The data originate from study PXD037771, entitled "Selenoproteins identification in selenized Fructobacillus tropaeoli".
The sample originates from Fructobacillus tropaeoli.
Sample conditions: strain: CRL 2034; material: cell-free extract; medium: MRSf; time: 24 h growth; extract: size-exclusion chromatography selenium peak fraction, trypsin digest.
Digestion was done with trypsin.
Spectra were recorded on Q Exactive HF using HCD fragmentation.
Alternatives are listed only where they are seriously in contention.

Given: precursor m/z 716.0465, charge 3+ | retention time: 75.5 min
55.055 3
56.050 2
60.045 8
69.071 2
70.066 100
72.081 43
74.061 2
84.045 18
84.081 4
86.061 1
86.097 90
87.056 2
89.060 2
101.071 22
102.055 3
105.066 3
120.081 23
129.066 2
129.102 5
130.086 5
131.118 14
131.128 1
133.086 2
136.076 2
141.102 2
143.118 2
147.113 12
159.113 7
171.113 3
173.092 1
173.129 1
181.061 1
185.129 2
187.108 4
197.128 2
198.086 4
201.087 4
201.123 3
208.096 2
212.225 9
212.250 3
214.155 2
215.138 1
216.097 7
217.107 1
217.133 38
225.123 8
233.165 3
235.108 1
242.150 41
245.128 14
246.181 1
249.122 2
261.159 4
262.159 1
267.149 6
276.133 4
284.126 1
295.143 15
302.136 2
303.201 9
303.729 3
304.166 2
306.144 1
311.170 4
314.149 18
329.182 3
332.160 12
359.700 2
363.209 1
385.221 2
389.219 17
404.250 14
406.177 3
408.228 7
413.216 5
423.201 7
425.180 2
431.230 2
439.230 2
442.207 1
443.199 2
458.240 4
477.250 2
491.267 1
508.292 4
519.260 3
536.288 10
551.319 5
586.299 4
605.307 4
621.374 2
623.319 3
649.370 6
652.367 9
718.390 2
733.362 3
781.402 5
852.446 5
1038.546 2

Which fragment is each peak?
P immonium 70.066, L/I immonium 86.097, V immonium 72.081, b2+ 242.150, internal PF-CO 217.133, F immonium 120.081, Q immonium 101.071, internal PFS-H2O 314.149, E-H2O immonium 84.045, b3+ 389.219, internal FF 295.143, internal PF 245.128, y4+ 404.250, internal PFS 332.160, y1+ 147.113, b4+ 536.288, y3+ 303.201, y6+ 652.367, S immonium 60.045, b2-NH3+ 225.123, internal FFL 408.228, internal SV-CO 159.113, internal QFF 423.201, internal SQ 216.097, internal FF-CO 267.149, b5+ 649.370, y1-NH3+ 130.086, y5+ 551.319, y1-H2O+ 129.102, y8+ 852.446, y7+ 781.402, internal SQ-H2O 198.086, K-NH3 immonium 84.081, a4+ 508.292, internal LSQ-H2O 311.170, internal SV 187.108, internal FL 261.159, internal QF 276.133, internal AE 201.087, internal LS 201.123, b4-NH3+ 519.260, internal FL-CO 233.165, internal LSQ 329.182, E immonium 102.055, internal VA 171.113, y1++ 74.061, b6-H2O+ 718.390, a2+ 214.155, y10+ 1038.546, internal VA-CO 143.118, a5+ 621.374, internal TF 249.122, internal PFSV 431.230, internal AET 302.136, internal AE-CO 173.092, internal LS-CO 173.129, internal FS 235.108, y2+ 246.181, internal FTG 306.144, internal AET-H2O 284.126

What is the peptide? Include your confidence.
1. IQFFLSQPFSVAETFTGVK - 99%

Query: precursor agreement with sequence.
Since the calculated m/z is 716.0455, the error works out to +1.4 ppm.

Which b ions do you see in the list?
b2, b3, b4 and b5.